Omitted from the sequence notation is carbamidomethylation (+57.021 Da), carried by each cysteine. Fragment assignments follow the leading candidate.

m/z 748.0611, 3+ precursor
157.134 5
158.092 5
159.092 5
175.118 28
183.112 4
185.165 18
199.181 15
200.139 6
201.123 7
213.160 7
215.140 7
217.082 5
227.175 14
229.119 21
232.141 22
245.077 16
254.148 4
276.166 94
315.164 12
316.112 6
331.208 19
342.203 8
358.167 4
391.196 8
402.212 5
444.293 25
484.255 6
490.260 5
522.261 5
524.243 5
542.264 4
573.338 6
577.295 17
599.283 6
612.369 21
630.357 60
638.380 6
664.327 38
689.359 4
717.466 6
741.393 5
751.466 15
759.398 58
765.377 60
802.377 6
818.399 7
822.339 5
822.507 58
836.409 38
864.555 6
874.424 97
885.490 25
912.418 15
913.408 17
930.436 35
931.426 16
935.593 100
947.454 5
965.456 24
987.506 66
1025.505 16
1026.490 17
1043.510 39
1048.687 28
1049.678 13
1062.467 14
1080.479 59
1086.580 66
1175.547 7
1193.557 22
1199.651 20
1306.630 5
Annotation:
175.118,y1
232.141,y2
331.208,y3
444.293,y4
573.338,y5
630.357,y6
759.398,y7
874.424,y8
987.506,y9
1086.580,y10
1199.651,y11
802.377,b8
930.436,b9
1043.510,b10
158.092,y1-NH3
741.393,y7-H2O
484.255,b5-H2O
599.283,b6-NH3
912.418,b9-H2O
913.408,b9-NH3
1025.505,b10-H2O
1026.490,b10-NH3
185.165,internal-IV-CO
199.181,internal-II-CO
201.123,internal-LD-CO
213.160,internal-IV
215.140,internal-TI
217.082,internal-DE-CO
227.175,internal-II
229.119,internal-LD
245.077,internal-DE
316.112,internal-EGE
342.203,internal-EIV
Possible peptides:
1. VGTIMNADQIIVLDEGEIVGR [98%]
Elemental formula: C96H164N26O33S | Calculated monoisotopic mass: 2241.1675 Da | Error: -2.7 ppm | Matched intensity: 50% | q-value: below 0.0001 | Precursor neutral mass: 2241.161 Da
Probable second peptide in the scan: ALLKDAPLLILDEATSSVDTR, 3+, precursor 747.75. Ions: y2 276.166, y3 391.196, y4 490.260, y5 577.295, b6 612.369, y6 664.327, y7 765.377, b8 822.507, y8 836.409, b9 935.593, y9 965.456, y10 1080.479, y11 1193.557

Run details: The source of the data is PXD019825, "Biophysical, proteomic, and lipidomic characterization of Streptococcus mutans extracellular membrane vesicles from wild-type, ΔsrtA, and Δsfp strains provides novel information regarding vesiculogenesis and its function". This sample is of Streptococcus mutans serotype C origin. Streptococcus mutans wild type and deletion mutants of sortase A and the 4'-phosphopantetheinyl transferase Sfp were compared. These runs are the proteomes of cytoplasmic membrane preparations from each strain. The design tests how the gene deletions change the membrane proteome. Conditions of this sample: material: cytoplasmic membrane; medium: Terleckyj defined medium; genotype: sfp deletion. Protein cleavage by trypsin. These spectra were measured on Q Exactive HF.